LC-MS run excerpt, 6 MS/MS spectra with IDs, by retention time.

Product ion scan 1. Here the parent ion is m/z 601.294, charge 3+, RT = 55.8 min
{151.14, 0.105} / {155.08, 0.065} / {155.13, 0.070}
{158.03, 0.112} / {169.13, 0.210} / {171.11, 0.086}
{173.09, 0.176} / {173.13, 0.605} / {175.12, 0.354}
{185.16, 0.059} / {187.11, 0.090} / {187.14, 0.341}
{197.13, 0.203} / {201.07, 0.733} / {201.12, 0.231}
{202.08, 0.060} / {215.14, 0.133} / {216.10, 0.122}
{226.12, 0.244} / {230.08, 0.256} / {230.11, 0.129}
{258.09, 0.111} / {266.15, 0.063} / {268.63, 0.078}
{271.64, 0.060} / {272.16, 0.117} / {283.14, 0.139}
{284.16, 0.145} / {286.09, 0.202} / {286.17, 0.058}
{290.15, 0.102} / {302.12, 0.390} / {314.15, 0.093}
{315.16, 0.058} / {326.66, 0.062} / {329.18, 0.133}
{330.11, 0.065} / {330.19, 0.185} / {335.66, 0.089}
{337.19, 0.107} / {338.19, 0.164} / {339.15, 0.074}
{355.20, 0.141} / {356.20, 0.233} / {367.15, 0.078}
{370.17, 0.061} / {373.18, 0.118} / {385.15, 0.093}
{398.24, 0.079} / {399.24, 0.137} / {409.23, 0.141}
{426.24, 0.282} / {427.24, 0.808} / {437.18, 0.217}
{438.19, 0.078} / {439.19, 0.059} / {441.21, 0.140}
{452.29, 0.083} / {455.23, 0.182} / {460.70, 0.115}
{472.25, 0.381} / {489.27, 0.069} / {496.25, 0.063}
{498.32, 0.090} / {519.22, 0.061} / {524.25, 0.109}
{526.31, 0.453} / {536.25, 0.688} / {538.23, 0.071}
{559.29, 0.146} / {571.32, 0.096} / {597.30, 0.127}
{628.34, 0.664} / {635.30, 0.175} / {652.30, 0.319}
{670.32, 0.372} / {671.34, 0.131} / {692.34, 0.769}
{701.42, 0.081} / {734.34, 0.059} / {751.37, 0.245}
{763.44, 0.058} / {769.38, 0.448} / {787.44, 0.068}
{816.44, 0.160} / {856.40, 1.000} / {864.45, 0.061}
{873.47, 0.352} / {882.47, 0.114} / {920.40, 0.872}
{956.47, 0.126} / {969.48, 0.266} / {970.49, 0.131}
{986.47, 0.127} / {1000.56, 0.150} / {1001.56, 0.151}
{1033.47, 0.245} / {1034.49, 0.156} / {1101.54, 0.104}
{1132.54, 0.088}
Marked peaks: y1 175.12 | y2 290.15 | y3 437.18 | y4 536.25 | y4++ 268.63 | y6 692.34 | y7 920.40 | y7++ 460.70 | y9 1132.54 | b2 173.09 | b3 230.11 | b5 455.23 | b7 670.32 | b8 769.38 | b9 882.47 | y3-CH4SO 373.18 | y4-CH4SO 472.25 | y4-NH3 519.22 | y5-CH4SO 571.32 | y6-CH4SO 628.34 | y7-CH4SO 856.40 | b2-H2O 155.08 | b6-H2O 524.25 | b7-H2O 652.30 | b8-H2O 751.37 | b9-H2O 864.45 | int(AGP) 226.12 | int(GPQ) 283.14 | int(SQV) 315.16 | int(GPQS) 370.17 | int(C[+125.0477]GV) 385.15 | int(PQSQ) 441.21
Rank 1: TAGPQSQVLC[+125.0477]GVVM[+15.9949]DR
Reliability: probable
Source protein: Alpha-adducin (ADD1, P35611)
Protein positions: 516-531
Measured neutral mass: 1800.860 Da

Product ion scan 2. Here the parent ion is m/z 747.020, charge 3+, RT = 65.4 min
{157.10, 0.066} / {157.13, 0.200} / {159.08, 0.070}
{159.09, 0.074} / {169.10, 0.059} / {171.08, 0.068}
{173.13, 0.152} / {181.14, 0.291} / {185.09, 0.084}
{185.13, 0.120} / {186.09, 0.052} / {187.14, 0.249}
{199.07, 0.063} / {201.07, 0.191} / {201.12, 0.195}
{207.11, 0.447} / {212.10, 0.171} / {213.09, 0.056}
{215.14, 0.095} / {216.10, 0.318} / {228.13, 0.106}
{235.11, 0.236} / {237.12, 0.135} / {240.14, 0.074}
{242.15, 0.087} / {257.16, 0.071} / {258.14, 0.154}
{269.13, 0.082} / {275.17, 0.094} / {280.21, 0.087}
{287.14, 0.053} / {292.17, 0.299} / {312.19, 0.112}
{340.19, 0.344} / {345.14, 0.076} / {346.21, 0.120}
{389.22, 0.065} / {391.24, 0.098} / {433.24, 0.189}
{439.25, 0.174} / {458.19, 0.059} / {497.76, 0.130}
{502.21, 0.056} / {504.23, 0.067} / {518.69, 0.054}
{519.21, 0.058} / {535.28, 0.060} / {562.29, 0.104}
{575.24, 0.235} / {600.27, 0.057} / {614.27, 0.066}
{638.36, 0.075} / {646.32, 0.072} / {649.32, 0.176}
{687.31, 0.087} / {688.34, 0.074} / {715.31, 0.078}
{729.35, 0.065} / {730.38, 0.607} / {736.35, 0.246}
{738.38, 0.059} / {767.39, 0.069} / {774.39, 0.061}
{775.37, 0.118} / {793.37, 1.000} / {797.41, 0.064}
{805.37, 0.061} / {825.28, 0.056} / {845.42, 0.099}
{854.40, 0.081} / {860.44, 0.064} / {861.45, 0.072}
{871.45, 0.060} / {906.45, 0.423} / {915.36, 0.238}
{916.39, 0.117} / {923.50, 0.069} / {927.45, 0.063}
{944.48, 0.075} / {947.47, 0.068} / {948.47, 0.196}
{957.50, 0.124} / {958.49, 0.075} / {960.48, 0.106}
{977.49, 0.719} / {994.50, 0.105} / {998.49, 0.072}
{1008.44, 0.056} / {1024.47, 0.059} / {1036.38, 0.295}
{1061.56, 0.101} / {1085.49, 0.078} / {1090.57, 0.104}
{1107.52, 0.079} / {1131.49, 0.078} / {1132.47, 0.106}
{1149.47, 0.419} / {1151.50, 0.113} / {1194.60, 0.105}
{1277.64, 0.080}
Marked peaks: y2 275.17 | y3 346.21 | y4 433.24 | y5 562.29 | y6 649.32 | y7 736.35 | y8 793.37 | y9 906.45 | y10 977.49 | y11 1090.57 | y17++ 845.42 | b2 235.11 | b7 825.28 | b9 1036.38 | b10 1149.47 | y2-H2O 257.16 | y2-NH3 258.14 | a2 207.11 | int(AIG) 242.15 | int(GPN) 269.13 | int(SAQ) 287.14
Rank 1: SFC[+125.0477]SM[+15.9949]AGPNLIAIGSSESAQK
Reliability: probable
Source protein: N(G),N(G)-dimethylarginine dimethylaminohydrolase 1 (DDAH1, O94760)
Protein positions: 176-196
Measured neutral mass: 2238.038 Da

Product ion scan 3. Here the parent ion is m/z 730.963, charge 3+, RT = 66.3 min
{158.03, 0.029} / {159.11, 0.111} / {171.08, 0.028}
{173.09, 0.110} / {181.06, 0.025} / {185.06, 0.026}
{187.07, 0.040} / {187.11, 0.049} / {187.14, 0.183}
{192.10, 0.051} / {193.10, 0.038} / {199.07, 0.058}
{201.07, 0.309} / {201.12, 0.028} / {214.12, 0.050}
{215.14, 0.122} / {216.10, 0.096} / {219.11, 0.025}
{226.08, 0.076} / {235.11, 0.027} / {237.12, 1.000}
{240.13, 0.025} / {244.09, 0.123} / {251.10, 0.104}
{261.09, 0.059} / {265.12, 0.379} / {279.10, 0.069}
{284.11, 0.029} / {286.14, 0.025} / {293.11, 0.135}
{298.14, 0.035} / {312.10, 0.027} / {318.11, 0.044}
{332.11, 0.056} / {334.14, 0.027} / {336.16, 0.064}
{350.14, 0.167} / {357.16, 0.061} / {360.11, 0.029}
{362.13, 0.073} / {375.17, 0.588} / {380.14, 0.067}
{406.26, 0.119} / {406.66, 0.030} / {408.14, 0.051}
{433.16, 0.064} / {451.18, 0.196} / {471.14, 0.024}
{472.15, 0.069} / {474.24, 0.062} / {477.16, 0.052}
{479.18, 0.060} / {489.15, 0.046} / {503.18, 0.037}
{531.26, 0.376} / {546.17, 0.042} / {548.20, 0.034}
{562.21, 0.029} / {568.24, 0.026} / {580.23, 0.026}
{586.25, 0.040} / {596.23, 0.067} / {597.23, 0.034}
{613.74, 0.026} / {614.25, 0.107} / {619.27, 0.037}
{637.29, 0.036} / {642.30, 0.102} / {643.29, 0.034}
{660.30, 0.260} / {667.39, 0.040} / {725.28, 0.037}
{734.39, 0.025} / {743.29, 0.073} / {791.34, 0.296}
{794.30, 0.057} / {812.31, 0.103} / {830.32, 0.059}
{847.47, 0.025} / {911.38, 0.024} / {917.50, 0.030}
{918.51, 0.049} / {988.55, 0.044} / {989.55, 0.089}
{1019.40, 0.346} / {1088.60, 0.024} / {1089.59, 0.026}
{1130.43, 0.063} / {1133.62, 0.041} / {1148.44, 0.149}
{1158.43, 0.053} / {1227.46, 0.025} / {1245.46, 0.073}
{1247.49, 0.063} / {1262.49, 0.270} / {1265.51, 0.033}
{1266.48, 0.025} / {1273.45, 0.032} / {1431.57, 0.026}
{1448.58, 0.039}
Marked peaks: y2 375.17 | y3 474.24 | y4 531.26 | y5 660.30 | y6 791.34 | y7 1019.40 | y8 1148.44 | y9 1262.49 | y11 1448.58 | b2 265.12 | b3 336.16 | b4 451.18 | b5 614.25 | b6 743.29 | b7 830.32 | y2-H2O 357.16 | y5-H2O 642.30 | y8-H2O 1130.43 | y9-NH3 1245.46 | b5-H2O 596.23 | b7-H2O 812.31 | b8-H2O 911.38 | a2 237.12 | a5 586.25 | precursor-NH3+++ 725.28 | int(SV-CO) 159.11 | int(AD) 187.07 | int(SV) 187.11 | int(VN) 214.12 | int(NE-CO) 216.10 | int(NE-H2O) 226.08 | int(YA) 235.11 | int(NE) 244.09 | int(DY-CO) 251.10 | int(ME) 261.09 | int(DY) 279.10 | int(EGV) 286.14 | int(YE) 293.11 | int(MEG) 318.11 | int(C[+125.0477]M-CO) 332.11 | int(YAD) 350.14 | int(C[+125.0477]M) 360.11 | int(YES-H2O) 362.13 | int(YES) 380.14 | int(DYE) 408.14 | int(EC[+125.0477]M-H2O) 471.14 | int(NEC[+125.0477]) 472.15 | int(ADYE) 479.18 | int(EC[+125.0477]M) 489.15 | int(C[+125.0477]MEG) 546.17
Rank 1: TYADYESVNEC[+125.0477]MEGVC[+125.0477]K
Reliability: probable
Source protein: Enhancer of rudimentary homolog (ERH, P84090)
Protein positions: 18-34
Measured neutral mass: 2189.867 Da

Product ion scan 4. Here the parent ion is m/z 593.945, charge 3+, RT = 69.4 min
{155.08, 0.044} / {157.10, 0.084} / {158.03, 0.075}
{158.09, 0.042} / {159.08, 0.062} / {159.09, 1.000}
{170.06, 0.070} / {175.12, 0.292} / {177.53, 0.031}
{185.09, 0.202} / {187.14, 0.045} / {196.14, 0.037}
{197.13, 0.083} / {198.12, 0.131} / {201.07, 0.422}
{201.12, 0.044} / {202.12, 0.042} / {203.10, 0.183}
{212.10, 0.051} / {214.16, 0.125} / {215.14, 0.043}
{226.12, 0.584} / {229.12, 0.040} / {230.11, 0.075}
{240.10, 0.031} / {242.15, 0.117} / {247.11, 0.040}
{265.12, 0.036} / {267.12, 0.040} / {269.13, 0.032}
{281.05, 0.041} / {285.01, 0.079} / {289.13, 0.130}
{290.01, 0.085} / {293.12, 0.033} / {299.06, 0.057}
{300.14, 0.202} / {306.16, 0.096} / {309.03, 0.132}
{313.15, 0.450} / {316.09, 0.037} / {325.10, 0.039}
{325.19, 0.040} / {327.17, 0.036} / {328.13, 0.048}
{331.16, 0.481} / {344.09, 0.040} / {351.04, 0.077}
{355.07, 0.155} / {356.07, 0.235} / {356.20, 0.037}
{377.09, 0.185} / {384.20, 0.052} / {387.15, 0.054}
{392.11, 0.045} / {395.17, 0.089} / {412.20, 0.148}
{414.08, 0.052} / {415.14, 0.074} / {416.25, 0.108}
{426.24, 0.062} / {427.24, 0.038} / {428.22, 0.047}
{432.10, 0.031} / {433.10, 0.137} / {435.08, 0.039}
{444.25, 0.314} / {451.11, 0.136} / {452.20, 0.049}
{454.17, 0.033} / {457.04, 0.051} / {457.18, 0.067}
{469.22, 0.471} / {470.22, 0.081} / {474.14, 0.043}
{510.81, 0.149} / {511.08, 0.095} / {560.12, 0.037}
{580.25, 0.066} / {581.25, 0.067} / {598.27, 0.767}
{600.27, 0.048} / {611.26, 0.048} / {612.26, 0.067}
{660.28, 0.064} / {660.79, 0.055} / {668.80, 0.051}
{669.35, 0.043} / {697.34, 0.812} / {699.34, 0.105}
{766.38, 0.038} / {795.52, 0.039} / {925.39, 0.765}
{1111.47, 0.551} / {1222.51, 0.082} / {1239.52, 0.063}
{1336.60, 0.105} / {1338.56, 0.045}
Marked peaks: y2 306.16 | y3 469.22 | y4 598.27 | y5 697.34 | y6 925.39 | y7 1111.47 | y8 1239.52 | y9++ 668.80 | b2 203.10 | b3 331.16 | b4 444.25 | b6 669.35 | y1-NH3 158.09 | y2-NH3 289.13 | y3-NH3 452.20 | y4-H2O 580.25 | y8-NH3 1222.51 | y8-H2O++ 611.26 | y9-NH3++ 660.28 | b2-H2O 185.09 | b3-H2O 313.15 | b4-H2O 426.24 | a4 416.25 | int(PQ-CO) 198.12 | int(VE-CO) 201.12 | int(TQ-CO) 202.12 | int(TQ-H2O) 212.10 | int(QI-CO) 214.16 | int(PQ) 226.12 | int(VE) 229.12 | int(TQ) 230.11 | int(QI) 242.15 | int(C[+125.0477]V-CO) 300.14 | int(C[+125.0477]V) 328.13 | int(WC[+125.0477]-CO) 387.15 | int(PQW) 412.20 | int(WC[+125.0477]) 415.14 | int(C[+125.0477]VE) 457.18 | imm W 159.09
Rank 1: TTQIPQWC[+125.0477]VEYMR
Reliability: probable
Source protein: ATP-dependent RNA helicase DHX15 (DHX15, O43143)
Protein positions: 167-179
Measured neutral mass: 1778.813 Da

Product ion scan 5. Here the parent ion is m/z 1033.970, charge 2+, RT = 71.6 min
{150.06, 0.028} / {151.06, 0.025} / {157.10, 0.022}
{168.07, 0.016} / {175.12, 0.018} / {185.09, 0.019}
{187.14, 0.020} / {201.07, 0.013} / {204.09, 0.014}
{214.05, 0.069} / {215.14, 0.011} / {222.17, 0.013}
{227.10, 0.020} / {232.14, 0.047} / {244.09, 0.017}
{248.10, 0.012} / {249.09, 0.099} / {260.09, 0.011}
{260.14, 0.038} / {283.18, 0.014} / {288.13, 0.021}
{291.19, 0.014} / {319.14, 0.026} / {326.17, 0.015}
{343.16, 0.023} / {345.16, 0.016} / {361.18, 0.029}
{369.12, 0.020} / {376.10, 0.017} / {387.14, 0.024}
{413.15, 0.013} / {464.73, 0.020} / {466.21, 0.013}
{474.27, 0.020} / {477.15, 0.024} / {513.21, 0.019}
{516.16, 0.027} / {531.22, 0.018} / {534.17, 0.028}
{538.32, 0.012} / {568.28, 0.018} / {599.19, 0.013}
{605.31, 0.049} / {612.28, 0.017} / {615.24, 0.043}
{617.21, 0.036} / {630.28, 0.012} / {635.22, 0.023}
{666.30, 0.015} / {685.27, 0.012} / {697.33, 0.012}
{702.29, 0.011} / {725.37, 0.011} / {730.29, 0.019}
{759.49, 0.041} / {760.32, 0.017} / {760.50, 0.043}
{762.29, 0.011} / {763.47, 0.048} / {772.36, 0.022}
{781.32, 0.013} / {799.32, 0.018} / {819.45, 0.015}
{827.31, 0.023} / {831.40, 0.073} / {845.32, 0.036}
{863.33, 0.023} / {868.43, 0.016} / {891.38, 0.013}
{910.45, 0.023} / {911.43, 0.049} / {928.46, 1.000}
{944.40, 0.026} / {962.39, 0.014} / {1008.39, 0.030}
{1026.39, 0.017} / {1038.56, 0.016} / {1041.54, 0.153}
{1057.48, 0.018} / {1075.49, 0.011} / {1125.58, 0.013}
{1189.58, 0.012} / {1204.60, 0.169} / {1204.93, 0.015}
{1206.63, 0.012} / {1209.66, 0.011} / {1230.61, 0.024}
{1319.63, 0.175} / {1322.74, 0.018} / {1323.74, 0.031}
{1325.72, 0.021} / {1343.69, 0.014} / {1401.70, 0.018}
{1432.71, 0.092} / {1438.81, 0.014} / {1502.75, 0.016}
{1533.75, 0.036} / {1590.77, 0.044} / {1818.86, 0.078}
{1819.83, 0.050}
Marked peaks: y1 175.12 | y2 232.14 | y3 361.18 | y4 474.27 | y5 605.31 | y7 831.40 | y8 928.46 | y8++ 464.73 | y9 1041.54 | y10 1204.60 | y11 1319.63 | y12 1432.71 | y13 1533.75 | y14 1590.77 | y15 1818.86 | b2 249.09 | b3 477.15 | b4 534.17 | b5 635.22 | b7 863.33 | b8 1026.39 | y8-H2O 910.45 | y8-NH3 911.43 | b2-CH4SO 185.09 | b3-CH4SO 413.15 | b4-H2O 516.16 | b5-H2O 617.21 | b6-H2O 730.29 | b7-H2O 845.32 | b8-CH4SO 962.39 | b8-H2O 1008.39 | b9-CH4SO 1075.49 | int(TL-CO) 187.14 | int(TL) 215.14 | int(PE) 227.10 | int(C[+125.0477]GT-H2O) 369.12 | int(M[+15.9949]C[+125.0477]) 376.10 | int(C[+125.0477]GT) 387.14 | int(PPEMI) 568.28
Rank 1: TM[+15.9949]C[+125.0477]GTLDYLPPEMIEGR
Reliability: probable
Measured neutral mass: 2065.925 Da

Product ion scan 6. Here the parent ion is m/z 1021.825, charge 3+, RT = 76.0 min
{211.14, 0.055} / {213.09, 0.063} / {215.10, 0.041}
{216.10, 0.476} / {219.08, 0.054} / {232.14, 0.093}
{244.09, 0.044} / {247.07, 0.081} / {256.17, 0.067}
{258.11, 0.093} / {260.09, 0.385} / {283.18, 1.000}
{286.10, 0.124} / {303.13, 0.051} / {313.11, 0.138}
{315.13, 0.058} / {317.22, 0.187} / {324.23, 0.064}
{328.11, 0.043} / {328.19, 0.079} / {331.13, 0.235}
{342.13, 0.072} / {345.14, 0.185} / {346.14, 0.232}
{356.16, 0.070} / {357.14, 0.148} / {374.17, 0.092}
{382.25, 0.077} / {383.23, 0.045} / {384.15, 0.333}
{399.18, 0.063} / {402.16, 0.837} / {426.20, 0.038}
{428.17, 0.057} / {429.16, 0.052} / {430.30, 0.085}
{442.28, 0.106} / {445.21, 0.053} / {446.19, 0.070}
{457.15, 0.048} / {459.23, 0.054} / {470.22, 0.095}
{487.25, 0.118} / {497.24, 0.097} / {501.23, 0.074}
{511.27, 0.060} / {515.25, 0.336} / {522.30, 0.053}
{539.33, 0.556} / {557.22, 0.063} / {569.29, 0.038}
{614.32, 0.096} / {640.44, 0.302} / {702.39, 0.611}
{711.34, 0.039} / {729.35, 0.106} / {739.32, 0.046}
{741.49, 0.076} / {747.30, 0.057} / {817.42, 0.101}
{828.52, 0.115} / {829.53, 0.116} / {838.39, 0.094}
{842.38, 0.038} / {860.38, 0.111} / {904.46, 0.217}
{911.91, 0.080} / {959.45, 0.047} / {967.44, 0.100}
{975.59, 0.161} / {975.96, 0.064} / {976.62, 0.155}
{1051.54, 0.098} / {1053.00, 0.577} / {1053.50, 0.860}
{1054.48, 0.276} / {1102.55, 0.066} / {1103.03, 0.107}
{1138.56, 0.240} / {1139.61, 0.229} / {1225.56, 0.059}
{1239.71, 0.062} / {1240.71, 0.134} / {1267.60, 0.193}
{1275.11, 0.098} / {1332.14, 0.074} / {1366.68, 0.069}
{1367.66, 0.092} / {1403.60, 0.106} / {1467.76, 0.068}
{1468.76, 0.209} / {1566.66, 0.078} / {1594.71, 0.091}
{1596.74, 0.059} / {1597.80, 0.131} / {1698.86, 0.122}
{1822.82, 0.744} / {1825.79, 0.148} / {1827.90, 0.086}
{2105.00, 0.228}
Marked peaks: y2 232.14 | y4 442.28 | y5 539.33 | y6 702.39 | y7 817.42 | y8 904.46 | y9 1051.54 | y10 1138.56 | y11 1267.60 | y12 1366.68 | y13 1594.71 | y15 1822.82 | y15++ 911.91 | y16++ 975.96 | y18 2105.00 | y18++ 1053.00 | y19++ 1102.55 | y21++ 1225.56 | y22++ 1275.11 | b3 260.09 | b4 331.13 | b5 402.16 | b6 515.25 | b7 614.32 | b8 729.35 | b9 860.38 | b10 959.45 | y5-NH3 522.30 | y16-NH3++ 967.44 | b4-H2O 313.11 | b5-H2O 384.15 | b6-H2O 497.24 | b8-H2O 711.34 | b9-H2O 842.38 | a4 303.13 | a5 374.17 | a6 487.25 | int(PL) 211.14 | int(VD) 215.10 | int(DM-CO) 219.08 | int(GDA) 244.09 | int(DM) 247.07 | int(AAI) 256.17 | int(DAA) 258.11 | int(PGK) 283.18 | int(GDAA) 315.13 | int(IVD) 328.19 | int(VDM) 346.14 | int(VPGK) 382.25 | int(VDMV) 445.21 | int(IVDM) 459.23 | int(PGKPM) 511.27 | int(PGKPMC[+125.0477]) 739.32 | y18++ 13C 1053.50
Rank 1: SGDAAIVDMVPGKPMC[+125.0477]VESFSDYPPLGR
Reliability: probable
Measured neutral mass: 3062.453 Da

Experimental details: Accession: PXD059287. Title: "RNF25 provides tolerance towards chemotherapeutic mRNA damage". Sampled organism(s): Homo sapiens. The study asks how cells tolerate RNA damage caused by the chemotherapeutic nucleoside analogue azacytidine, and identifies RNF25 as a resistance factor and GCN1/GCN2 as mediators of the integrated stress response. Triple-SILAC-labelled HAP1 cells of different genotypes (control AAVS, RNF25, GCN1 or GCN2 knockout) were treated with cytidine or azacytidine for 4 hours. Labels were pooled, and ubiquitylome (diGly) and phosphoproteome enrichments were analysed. Experimental condition: strain: HAP1; material: cells; dose: 5 µM; time: 4 hours; extract: diGly (ubiquitin remnant) peptide enrichment. Digestion protease: trypsin. How were the spectra acquired? On Q Exactive Plus, using HCD.